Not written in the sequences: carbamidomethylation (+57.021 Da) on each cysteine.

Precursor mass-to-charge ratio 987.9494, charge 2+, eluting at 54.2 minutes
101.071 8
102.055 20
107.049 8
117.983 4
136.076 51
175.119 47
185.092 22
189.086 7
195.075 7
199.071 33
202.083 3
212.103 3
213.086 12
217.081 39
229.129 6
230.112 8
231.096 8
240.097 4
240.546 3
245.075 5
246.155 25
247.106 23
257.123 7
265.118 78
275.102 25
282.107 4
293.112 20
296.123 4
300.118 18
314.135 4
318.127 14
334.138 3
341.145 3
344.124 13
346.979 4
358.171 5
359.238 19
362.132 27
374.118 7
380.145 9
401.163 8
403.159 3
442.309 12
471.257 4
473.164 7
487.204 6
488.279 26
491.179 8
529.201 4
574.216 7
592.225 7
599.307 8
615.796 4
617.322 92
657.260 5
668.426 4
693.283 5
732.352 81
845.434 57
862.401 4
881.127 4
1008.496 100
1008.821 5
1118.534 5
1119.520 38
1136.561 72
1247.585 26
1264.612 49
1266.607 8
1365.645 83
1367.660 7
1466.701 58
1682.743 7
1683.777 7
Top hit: EYSETTQQYIDEEIAR
Probability: 99%
Competing matches: none close
Modified residues: none
Formula: C84H127N21O34
Theoretical neutral mass: 1973.8854 Da
Precursor mass error: -0.6 ppm
Intensity explained: 80%
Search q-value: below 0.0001
Source protein: ATP-dependent zinc metalloprotease FtsH (ftsH, A0AA87TEG4)
Location: 591-606
Observed mass: 1973.884 Da
Ions assigned:
101.071 → Q immonium
102.055 → a1
136.076 → Y immonium
175.119 → y1
189.086 → SE-CO internal
199.071 → SE-H2O internal
212.103 → TQ-H2O internal
213.086 → ET-H2O internal
217.081 → SE internal
229.129 → y2-NH3
230.112 → TQ internal
231.096 → ET internal
245.075 → DE internal
246.155 → y2
257.123 → QQ internal
265.118 → a2
275.102 → b2-H2O
293.112 → b2
300.118 → SET-H2O internal
318.127 → SET internal
358.171 → TQQ internal
359.238 → y3
362.132 → b3-H2O
374.118 → DEE internal
380.145 → b3
471.257 → y4-NH3
487.204 → IDEE internal
488.279 → y4
491.179 → b4-H2O
592.225 → b5-H2O
599.307 → y5-H2O
617.322 → y5
732.352 → y6
845.434 → y7
1008.496 → y8
1118.534 → y9-H2O
1119.520 → y9-NH3
1136.561 → y9
1247.585 → y10-NH3
1264.612 → y10
1466.701 → y12

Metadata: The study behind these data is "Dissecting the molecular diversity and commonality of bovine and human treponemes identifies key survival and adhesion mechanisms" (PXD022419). The sample: material: cell pellet. The protease here was trypsin. The experiment used Q Exactive as its mass spectrometer.